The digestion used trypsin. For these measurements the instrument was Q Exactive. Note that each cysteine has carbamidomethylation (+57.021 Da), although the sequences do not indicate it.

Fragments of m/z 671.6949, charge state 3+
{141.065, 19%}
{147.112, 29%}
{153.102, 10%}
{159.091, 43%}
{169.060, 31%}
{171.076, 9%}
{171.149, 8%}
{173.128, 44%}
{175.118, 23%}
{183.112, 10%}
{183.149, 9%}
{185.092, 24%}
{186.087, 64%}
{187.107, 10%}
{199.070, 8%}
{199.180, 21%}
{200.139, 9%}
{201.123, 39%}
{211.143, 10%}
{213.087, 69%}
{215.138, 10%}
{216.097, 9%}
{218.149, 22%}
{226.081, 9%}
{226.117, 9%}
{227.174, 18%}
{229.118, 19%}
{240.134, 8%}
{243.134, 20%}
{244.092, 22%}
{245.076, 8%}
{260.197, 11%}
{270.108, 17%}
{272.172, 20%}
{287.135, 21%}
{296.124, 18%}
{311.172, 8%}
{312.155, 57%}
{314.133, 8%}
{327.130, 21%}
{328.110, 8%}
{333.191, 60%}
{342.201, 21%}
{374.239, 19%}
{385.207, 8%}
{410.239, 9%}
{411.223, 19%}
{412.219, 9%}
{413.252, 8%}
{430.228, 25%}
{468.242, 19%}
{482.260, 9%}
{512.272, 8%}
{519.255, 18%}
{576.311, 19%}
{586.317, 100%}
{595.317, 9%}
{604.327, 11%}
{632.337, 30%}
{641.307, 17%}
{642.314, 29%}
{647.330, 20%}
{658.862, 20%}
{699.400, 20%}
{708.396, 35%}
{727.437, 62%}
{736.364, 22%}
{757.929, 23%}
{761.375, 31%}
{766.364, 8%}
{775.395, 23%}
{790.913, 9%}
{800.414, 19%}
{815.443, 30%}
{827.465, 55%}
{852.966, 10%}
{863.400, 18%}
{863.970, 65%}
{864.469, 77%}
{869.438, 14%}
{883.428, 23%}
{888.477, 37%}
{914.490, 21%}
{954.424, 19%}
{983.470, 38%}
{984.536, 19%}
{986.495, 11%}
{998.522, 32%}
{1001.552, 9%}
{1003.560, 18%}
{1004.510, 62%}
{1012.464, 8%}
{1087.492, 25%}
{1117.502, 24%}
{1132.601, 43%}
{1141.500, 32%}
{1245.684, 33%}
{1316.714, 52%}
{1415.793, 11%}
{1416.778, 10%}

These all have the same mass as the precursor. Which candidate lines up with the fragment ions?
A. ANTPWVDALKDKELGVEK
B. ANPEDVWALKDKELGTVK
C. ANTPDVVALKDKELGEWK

C (ANTPDVVALKDKELGEWK). The b and y ion matches total 6 for A, 3 for B and 18 for C.

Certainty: 99%
Peak assignments:
  147.112 y1
  159.091 imm(W)
  169.060 b2-NH3
  186.087 b2
  270.108 b3-NH3
  287.135 b3
  296.124 int. TPD-H2O
  312.155 int. PDV
  314.133 int. TPD
  333.191 y2
  385.207 int. DVVA
  411.223 int. PDVV
  482.260 int. PDVVA
  519.255 y4
  576.311 y15 3+
  632.337 y5
  658.862 y11 2+
  708.396 y12 2+
  757.929 y13 2+
  761.375 y6
  815.443 y14 2+
  863.970 y15 2+
  864.469 y15 2+ 13C
  914.490 y16 2+
  986.495 y8-H2O
  1004.510 y8
  1132.601 y9
  1245.684 y10
  1316.714 y11
  1415.793 y12